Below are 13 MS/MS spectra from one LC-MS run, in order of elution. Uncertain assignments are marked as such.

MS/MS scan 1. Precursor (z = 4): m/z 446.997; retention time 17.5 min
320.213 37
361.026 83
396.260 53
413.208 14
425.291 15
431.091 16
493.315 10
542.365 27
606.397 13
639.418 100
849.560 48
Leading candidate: TNKS(ph)PEAKPLPGKLPK (moderate); else T(ph)NKSPEAKPLPGKLPK (very weak)
Localization is not certain.
Organism: Homo sapiens
Marked peaks (first sequence): 542.365 y5 | 639.418 y6 | 320.213 y6^2+ | 849.560 y8 | 413.208 b4-H3PO4 | 396.260 int(LPGK) | 493.315 int(PLPGK) | 606.397 int(PLPGKL)

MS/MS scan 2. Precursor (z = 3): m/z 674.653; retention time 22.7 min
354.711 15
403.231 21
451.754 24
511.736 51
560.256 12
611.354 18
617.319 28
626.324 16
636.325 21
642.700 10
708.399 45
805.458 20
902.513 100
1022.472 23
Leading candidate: SELHQDRSS(ph)PPPPLPER (weak); else S(ph)ELHQDRSSPPPPLPER (very weak); else SELHQDRS(ph)SPPPPLPER (very weak)
Localization is not certain.
Organism: Homo sapiens
Marked peaks (first sequence): 611.354 y5 | 708.399 y6 | 354.711 y6^2+ | 805.458 y7 | 403.231 y7^2+ | 902.513 y8 | 451.754 y8^2+ | 1022.472 b9-H3PO4 | 511.736 b9-H3PO4^2+ | 560.256 b10-H3PO4^2+

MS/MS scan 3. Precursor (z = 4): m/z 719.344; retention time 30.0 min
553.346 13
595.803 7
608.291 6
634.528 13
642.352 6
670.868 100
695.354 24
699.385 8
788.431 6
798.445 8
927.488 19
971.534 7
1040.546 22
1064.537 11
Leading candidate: SVRPIHS(ph)STSS(ph)PTISIHEVGHTGVTK (very weak); else SVRPIHSS(ph)TSS(ph)PTISIHEVGHTGVTK (very weak); else SVRPIHSSTS(ph)S(ph)PTISIHEVGHTGVTK (very weak); else SVRPIHSST(ph)SS(ph)PTISIHEVGHTGVTK (very weak)
Localization is not certain.
Marked peaks (first sequence): 642.352 y6 | 699.385 y7 | 798.445 y8 | 927.488 y9 | 1064.537 y10 | 788.431 y15^2+ | 553.346 b5

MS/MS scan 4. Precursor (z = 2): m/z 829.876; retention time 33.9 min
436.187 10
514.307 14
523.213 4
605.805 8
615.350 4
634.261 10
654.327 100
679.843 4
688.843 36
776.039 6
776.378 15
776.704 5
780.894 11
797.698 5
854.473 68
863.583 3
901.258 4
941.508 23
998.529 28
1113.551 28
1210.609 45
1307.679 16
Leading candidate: SPS(ph)PPDGSPAATPEIR (moderate); else S(ph)PSPPDGSPAATPEIR (very weak)
Localization is not certain.
Organism: Homo sapiens
Marked peaks (first sequence): 514.307 y4 | 615.350 y5 | 854.473 y8 | 941.508 y9 | 998.529 y10 | 1113.551 y11 | 1210.609 y12 | 605.805 y12^2+ | 1307.679 y13 | 654.327 y13^2+ | 688.843 y14-H3PO4^2+ | 780.894 prec-H3PO4^2+

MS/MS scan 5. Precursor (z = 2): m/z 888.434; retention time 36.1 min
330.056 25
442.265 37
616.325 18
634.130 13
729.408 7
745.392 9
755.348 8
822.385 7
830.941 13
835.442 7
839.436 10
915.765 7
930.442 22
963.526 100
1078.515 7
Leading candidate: LGSSS(ph)TSIPHLSSPPTK (very weak); else LGS(ph)SSTSIPHLSSPPTK (very weak); else LGSS(ph)STSIPHLSSPPTK (very weak); else LGSSSTS(ph)IPHLSSPPTK (very weak)
Localization is not certain.
Marked peaks (first sequence): 442.265 y4 | 616.325 y6 | 729.408 y7 | 963.526 y9 | 839.436 prec-H3PO4^2+

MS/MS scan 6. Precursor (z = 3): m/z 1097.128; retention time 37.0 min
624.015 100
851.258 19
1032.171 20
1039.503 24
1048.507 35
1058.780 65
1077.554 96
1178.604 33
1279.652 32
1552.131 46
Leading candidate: WTEGQSNHSTGY(ph)ESDNHTTPILC(cam)GAQYR (very weak); else WTEGQSNHSTGYES(ph)DNHTTPILC(cam)GAQYR (very weak); else WTEGQSNHS(ph)TGYESDNHTTPILC(cam)GAQYR (very weak); else WTEGQS(ph)NHSTGYESDNHTTPILC(cam)GAQYR (very weak)
Localization is not certain.
Marked peaks (first sequence): 1077.554 y9 | 1178.604 y10 | 1279.652 y11 | 1552.131 y27^2+

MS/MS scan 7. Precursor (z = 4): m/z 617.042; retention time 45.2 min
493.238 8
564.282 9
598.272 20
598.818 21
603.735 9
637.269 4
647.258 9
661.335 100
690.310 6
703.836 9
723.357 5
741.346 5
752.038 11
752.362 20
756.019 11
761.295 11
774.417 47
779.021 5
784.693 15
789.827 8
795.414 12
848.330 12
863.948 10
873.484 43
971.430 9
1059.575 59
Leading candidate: LSSESHHGGS(ph)PIHWVLPAGMSAK (moderate)
Marked peaks: 493.238 y5 | 564.282 y6 | 661.335 y7 | 774.417 y8 | 873.484 y9 | 1059.575 y10 | 598.818 y11^2+ | 784.693 y22^3+ | 795.414 y16-H3PO4^2+ | 863.948 y17-H3PO4^2+

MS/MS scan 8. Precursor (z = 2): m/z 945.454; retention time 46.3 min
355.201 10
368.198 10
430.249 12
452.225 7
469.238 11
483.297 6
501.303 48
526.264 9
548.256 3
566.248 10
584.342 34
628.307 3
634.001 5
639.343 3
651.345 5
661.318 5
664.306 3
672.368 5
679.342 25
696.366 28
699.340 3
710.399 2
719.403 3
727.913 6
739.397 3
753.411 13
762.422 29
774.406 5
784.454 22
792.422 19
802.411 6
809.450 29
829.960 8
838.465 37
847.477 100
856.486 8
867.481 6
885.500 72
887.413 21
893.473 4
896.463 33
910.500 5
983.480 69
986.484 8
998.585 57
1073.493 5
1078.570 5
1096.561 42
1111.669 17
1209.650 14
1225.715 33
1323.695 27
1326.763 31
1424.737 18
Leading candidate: GIS(ph)QTNLITTVT(ph)PEKK (very strong)
Organism: Homo sapiens
Marked peaks: 501.303 y4 | 983.480 y8 | 1096.561 y9 | 1209.650 y10 | 1323.695 y11 | 1424.737 y12 | 483.297 y4-H2O | 584.342 y5-H3PO4 | 664.306 y5-H2O | 784.454 y7-H3PO4 | 885.500 y8-H3PO4 | 998.585 y9-H3PO4 | 1111.669 y10-H3PO4 | 1225.715 y11-H3PO4 | 1326.763 y12-H3PO4 | 727.913 y13-H3PO4^2+ | 469.238 b5-H3PO4 | 696.366 b7-H3PO4 | 809.450 b8-H3PO4 | 910.500 b9-H3PO4 | 896.463 prec-H3PO4^2+

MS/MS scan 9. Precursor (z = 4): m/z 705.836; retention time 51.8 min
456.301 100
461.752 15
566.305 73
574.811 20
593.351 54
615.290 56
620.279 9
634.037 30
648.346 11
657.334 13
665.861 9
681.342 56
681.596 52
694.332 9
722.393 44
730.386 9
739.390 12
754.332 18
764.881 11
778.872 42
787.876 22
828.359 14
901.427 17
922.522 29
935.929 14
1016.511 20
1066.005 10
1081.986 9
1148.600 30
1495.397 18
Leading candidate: RGSQPST(ph)PRLS(ph)PTFPESIEHPLAR (very weak); else RGS(ph)QPSTPRLS(ph)PTFPESIEHPLAR (very weak); else RGSQPS(ph)TPRLS(ph)PTFPESIEHPLAR (very weak); else RGS(ph)QPST(ph)PRLSPTFPESIEHPLAR (very weak)
Localization is not certain.
Marked peaks (first sequence): 456.301 y4 | 593.351 y5 | 722.393 y6 | 922.522 y8 | 461.752 y8^2+ | 1148.600 y10 | 574.811 y10^2+ | 648.346 y11^2+ | 615.290 b11-H3PO4^2+ | 754.332 b13-H2O^2+ | 787.876 b14-H3PO4^2+ | 828.359 b14-NH3^2+ | 681.342 prec-H3PO4^4+ | 681.596 prec-H3PO4^4+ M+1

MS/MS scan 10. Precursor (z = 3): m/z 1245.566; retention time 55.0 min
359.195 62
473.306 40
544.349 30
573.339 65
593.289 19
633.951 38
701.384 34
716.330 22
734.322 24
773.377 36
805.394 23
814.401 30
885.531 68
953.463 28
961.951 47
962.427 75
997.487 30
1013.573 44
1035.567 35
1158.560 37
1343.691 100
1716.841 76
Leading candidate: EKEPSYPMPVQETQAPES(ph)PGENSEQALQTLSPR (moderate); else EKEPSYPMPVQET(ph)QAPESPGENSEQALQTLSPR (very weak)
Localization is not certain.
Organism: Homo sapiens
Marked peaks (first sequence): 573.339 y5 | 701.384 y6 | 885.531 y8 | 1013.573 y9 | 1343.691 y12 | 734.322 b6 | 962.427 b8 | 1158.560 b10 | 805.394 y15-NH3^2+ | 716.330 b6-H2O | 359.195 a3

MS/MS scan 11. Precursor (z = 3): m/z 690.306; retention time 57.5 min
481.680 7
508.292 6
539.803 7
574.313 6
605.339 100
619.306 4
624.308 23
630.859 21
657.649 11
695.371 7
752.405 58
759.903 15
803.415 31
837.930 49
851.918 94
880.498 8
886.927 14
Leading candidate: T(ph)PSSEEIS(ph)PTKFPGLYR (weak); else TPS(ph)SEEIS(ph)PTKFPGLYR (very weak); else TPSS(ph)EEIS(ph)PTKFPGLYR (very weak)
Localization is not certain.
Organism: Homo sapiens
Marked peaks (first sequence): 508.292 y4 | 605.339 y5 | 752.405 y6 | 880.498 y7 | 539.803 y9^2+ | 574.313 y10-H3PO4^2+ | 630.859 y11-H3PO4^2+ | 695.371 y12-H3PO4^2+ | 759.903 y13-H3PO4^2+ | 803.415 y14-H3PO4^2+ | 657.649 prec-H3PO4^3+

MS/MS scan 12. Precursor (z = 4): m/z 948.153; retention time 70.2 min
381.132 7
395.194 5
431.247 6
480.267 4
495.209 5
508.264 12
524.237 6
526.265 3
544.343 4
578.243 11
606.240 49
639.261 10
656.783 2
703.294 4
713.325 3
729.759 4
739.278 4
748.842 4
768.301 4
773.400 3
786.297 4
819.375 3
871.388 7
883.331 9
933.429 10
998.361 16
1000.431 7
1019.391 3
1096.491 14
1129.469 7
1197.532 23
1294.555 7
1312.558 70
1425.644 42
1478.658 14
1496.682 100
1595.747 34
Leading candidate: GRS(ph)PQPPAEEDEDDFDDTLVAIDTYNC(cam)DLHFK (strong)
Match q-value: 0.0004
Organism: Homo sapiens
Marked peaks: 431.247 y3 | 819.375 y6 | 933.429 y7 | 1096.491 y8 | 1197.532 y9 | 1312.558 y10 | 656.783 y10^2+ | 1425.644 y11 | 713.325 y11^2+ | 1496.682 y12 | 748.842 y12^2+ | 1595.747 y13 | 381.132 b3 | 606.240 b5 | 703.294 b6 | 871.388 b8 | 1000.431 b9 | 1129.469 b10 | 1294.555 y10-H2O | 1478.658 y12-H2O | 508.264 b5-H3PO4 | 773.400 b8-H3PO4 | 578.243 a5 | 395.194 int(PPAE) | 524.237 int(PPAEE) | 639.261 int(PPAEED)

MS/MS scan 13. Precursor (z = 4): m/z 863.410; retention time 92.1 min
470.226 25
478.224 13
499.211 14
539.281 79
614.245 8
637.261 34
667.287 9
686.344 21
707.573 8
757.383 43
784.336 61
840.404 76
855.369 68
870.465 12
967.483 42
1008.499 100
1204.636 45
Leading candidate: ILDPNTGEPAPVLSS(ph)PPPADVSTFLAFPS(ph)PEK (very weak); else ILDPNTGEPAPVLSSPPPADVS(ph)TFLAFPS(ph)PEK (very weak); else ILDPNTGEPAPVLS(ph)SPPPADVSTFLAFPS(ph)PEK (very weak)
Localization is not certain.
Marked peaks (first sequence): 637.261 y5 | 784.336 y6 | 855.369 y7 | 840.404 b8 | 1008.499 b10 | 1204.636 b12 | 539.281 y5-H3PO4 | 686.344 y6-H3PO4 | 757.383 y7-H3PO4 | 870.465 y8-H3PO4 | 470.226 int(PADVS)

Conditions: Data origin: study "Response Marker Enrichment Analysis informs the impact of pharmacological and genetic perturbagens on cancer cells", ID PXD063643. The sample was sourced from Homo sapiens. Conditions of this sample: strain: HL-60; material: acute myeloid leukaemia cell line cells; health: acute myeloid leukaemia; extract: phosphopeptide enrichment (TiO2). The protein sample was treated with trypsin for digestion. The measurements were made on Q Exactive.